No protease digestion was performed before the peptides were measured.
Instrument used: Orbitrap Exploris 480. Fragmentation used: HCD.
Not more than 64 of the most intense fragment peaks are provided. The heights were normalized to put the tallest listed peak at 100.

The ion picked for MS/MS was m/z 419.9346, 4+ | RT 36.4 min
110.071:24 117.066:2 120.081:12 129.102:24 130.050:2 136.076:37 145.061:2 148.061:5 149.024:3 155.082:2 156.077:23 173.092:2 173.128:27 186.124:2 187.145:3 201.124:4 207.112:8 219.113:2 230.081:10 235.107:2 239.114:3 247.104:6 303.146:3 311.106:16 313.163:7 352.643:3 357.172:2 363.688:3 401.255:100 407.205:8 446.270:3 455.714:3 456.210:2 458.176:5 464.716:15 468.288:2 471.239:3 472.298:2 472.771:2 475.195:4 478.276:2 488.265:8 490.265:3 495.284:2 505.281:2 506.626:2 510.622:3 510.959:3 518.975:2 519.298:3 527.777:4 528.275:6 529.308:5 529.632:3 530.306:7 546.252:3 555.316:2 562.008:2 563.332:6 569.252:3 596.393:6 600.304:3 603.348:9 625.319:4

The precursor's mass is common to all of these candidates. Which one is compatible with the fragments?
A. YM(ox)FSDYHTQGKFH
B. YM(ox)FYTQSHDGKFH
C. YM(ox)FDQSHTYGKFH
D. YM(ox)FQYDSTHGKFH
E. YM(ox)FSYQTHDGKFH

D. Matched b and y ion counts: 6 for A, 6 for B, 6 for C, 12 for D and 6 for E.

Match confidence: 99%
Assigned peaks:
156.077 → y1
303.146 → y2
488.265 → y4
625.319 → y5
313.163 → y5^2+
363.688 → y6^2+
407.205 → y7^2+
464.716 → y8^2+
546.252 → y9^2+
456.210 → y11^3+
311.106 → b2
458.176 → b3
471.239 → y4-NH3
455.714 → y8-H2O^2+
110.071 → H immonium
120.081 → F immonium
136.076 → Y immonium